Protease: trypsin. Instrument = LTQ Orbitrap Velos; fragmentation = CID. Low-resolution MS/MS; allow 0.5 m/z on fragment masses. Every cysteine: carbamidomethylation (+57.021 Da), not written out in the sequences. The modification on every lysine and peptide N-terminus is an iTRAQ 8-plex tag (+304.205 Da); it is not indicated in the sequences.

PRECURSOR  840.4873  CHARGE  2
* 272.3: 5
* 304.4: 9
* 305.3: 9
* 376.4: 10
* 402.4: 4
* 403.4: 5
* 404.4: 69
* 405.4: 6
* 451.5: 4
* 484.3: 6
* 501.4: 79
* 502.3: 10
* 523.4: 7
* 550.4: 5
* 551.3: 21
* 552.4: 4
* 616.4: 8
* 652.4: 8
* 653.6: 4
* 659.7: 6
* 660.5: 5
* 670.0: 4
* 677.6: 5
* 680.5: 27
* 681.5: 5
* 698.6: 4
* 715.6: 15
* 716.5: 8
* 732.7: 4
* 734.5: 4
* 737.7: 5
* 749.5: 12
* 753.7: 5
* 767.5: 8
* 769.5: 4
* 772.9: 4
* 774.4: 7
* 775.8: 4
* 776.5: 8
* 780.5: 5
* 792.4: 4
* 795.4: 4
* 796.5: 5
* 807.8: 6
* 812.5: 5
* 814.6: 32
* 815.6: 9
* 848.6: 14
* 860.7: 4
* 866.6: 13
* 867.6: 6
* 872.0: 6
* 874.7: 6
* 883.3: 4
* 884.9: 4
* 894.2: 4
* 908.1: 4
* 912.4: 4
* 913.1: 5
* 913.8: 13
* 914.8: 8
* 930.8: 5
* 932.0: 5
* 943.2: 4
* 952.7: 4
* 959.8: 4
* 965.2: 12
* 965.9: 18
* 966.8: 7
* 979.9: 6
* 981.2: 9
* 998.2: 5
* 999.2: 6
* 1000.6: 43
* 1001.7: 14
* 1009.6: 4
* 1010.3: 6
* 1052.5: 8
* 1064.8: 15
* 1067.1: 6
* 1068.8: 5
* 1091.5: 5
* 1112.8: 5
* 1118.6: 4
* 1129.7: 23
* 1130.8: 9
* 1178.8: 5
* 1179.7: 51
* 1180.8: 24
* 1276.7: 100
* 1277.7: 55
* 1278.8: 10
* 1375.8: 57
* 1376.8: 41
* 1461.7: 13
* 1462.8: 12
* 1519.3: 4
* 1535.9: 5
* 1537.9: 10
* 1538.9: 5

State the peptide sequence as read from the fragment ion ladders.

Neutral precursor mass: 1678.960 Da, from m/z 840.4873 at charge 2+.

y series | from C-terminus | start H2O + H+ (19.018):
y(n) 402.4: +383.4 = a gap of unknown composition
y(n) 501.4: +99.0 = V
y(n) 616.4: +115.0 = D
y(n) 715.6: +99.2 = V
y(n) 814.6: +99.0 = V
y(n) 913.8: +99.2 = V
y(n) 1000.6: +86.8 = S
y(n) 1129.7: +129.1 = E
y(n) 1276.7: +147.0 = F
Last y ion to whole peptide (MH+): 403.3 = V with the terminal +304.21

Stepping through the b ions from the N-terminus, beginning from a proton (1.007):
b1 404.4: +403.4 = V with the terminal +304.21
b2 551.3: +146.9 = F
b3 680.5: +129.2 = E
b4 767.5: +87.0 = S
b5 866.6: +99.1 = V
b7 1064.8: +198.2 = a gap that fits P + T, or V + V (order open)
b8 1179.7: +114.9 = D

What the steps support is VFESVVVDV<gap 383.4>; they leave the rest open.

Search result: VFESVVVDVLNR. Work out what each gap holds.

383.4 Da is LNR, whose residues add up to 383.228.
Calculated mass 1678.956 Da; observed 1678.960 Da.

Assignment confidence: firm
Fragment ions: 402.4 y3 | 501.4 y4 | 616.4 y5 | 715.6 y6 | 814.6 y7 | 913.8 y8 | 1000.6 y9 | 1129.7 y10 | 1276.7 y11 | 404.4 b1 | 551.3 b2 | 680.5 b3 | 767.5 b4 | 866.6 b5 | 1064.8 b7 | 1179.7 b8 | 272.3 y2-NH3 | 484.3 y4-NH3 | 796.5 y7-H2O | 1112.8 y10-NH3 | 749.5 b4-H2O | 848.6 b5-H2O | 376.4 a1 | 523.4 a2 | 652.4 a3 | 405.4 b1 isotope | 502.3 y4 isotope | 552.4 b2 isotope | 681.5 b3 isotope | 716.5 y6 isotope | 815.6 y7 isotope | 867.6 b5 isotope | 914.8 y8 isotope | 1001.7 y9 isotope | 1130.8 y10 isotope | 1180.8 b8 isotope | 1277.7 y11 isotope